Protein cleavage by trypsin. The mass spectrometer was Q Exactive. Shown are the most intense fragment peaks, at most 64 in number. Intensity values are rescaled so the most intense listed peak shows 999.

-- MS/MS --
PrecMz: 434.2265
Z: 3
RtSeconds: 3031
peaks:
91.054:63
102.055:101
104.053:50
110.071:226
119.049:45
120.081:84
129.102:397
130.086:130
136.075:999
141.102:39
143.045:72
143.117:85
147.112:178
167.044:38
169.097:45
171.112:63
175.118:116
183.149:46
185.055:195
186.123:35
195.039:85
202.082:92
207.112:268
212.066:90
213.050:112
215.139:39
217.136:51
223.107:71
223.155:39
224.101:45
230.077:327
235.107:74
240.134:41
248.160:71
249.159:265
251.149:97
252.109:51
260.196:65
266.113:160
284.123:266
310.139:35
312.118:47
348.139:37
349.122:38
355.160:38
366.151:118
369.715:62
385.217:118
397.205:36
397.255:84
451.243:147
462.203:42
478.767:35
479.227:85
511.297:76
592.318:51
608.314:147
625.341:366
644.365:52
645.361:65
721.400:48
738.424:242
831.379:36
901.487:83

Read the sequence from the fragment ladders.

Precursor record: m/z 434.2265 | charge 3+ | neutral mass 1299.658 Da.

y ions in order from the C-terminus, measured from water plus a proton (19.018):
y1 147.112: +128.094 = K
y2 260.196: +113.084 = L/I
y3 397.255: +137.059 = H
y4 511.297: +114.042 = N
y5 625.341: +114.044 = N
y6 738.424: +113.083 = L/I
y7 901.487: +163.063 = Y
Step from the final y ion to the whole peptide (MH+): 399.18 = a gap, left open

That gives {399.18}YLNNHLK; these steps do not settle the rest. Mass does not tell L from I, so L stands for either.

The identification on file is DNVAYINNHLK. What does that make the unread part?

The gap of 399.18 is DNVA, calculated 399.175.
The peptide's calculated mass is 1299.657 Da.

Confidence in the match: 0.99
Identified fragments: y1+ 147.112 | y2+ 260.196 | y3+ 397.255 | y4+ 511.297 | y5+ 625.341 | y6+ 738.424 | y6++ 369.715 | y7+ 901.487 | y7++ 451.243 | b2+ 230.077 | y1-H2O+ 129.102 | y1-NH3+ 130.086 | y5-NH3+ 608.314 | y6-NH3+ 721.400 | b2-H2O+ 212.066 | b2-NH3+ 213.050 | b3-NH3+ 312.118 | a2+ 202.082 | int VA-CO 143.117 | int VA 171.112 | int AY-CO 207.112 | int HL-CO 223.155 | int AY 235.107 | int HL 251.149 | int NH 252.109 | int NNH 366.151 | Imm-H 110.071 | Imm-Y 136.075